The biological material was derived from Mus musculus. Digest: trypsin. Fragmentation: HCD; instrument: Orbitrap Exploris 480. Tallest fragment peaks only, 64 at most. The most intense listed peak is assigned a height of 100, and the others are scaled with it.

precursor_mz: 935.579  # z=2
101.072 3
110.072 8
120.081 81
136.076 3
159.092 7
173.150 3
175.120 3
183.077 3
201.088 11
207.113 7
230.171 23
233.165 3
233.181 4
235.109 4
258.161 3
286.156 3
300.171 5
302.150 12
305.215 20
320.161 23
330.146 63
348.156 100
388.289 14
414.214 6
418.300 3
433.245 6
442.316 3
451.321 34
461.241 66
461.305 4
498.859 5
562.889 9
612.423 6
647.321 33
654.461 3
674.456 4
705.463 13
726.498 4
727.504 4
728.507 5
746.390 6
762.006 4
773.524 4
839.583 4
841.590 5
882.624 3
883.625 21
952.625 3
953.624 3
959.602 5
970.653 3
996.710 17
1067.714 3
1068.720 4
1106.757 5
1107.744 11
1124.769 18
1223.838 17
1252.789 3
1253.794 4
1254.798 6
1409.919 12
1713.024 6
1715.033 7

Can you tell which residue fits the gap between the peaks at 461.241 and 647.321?
The two peaks differ by 186.080; this matches tryptophan (W), residue mass 186.079.

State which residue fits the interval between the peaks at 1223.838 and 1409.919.
A difference of 186.081 is observed; it matches tryptophan (W), residue mass 186.079.

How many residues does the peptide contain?
Residue count: 10.

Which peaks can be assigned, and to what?
y1 +K[+304.2071] at 451.321, y2 +K[+304.2071] at 883.625, y3 +L at 996.710, y4 +Q at 1124.769, y5 +V at 1223.838, y5(2+) at 612.423, y6 +W at 1409.919, y6(2+) at 705.463, y7(2+) +I at 762.006, b2 +[+42.0106]-AS at 201.088, b3 +F at 348.156, b4 +I at 461.241, b5 +W at 647.321, b6 +V at 746.390, y4-H2O at 1106.757, y4-NH3 at 1107.744, b2-H2O at 183.077, b3-H2O at 330.146, a3 at 320.161, a4 at 433.245, int. SF-CO at 207.113, int. SF at 235.109, int. WV-CO at 258.161, int. WV at 286.156, int. IW at 300.171, int. WVQ at 414.214, int. QLK[+304.2071] at 674.456, int. VQLK[+304.2071] at 773.524, immonium Q at 101.072, immonium F at 120.081, immonium W at 159.092, whole tag at 305.215

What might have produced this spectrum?
[+42.0106]-ASFIWVQLK[+304.2071]K[+304.2071], probability 99%

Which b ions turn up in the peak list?
b2, b3, b4, b5 and b6.

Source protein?
Programmed cell death 6-interacting protein (Pdcd6ip, Q9WU78), residues 2 to 11.

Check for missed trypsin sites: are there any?
1 skipped, after K9.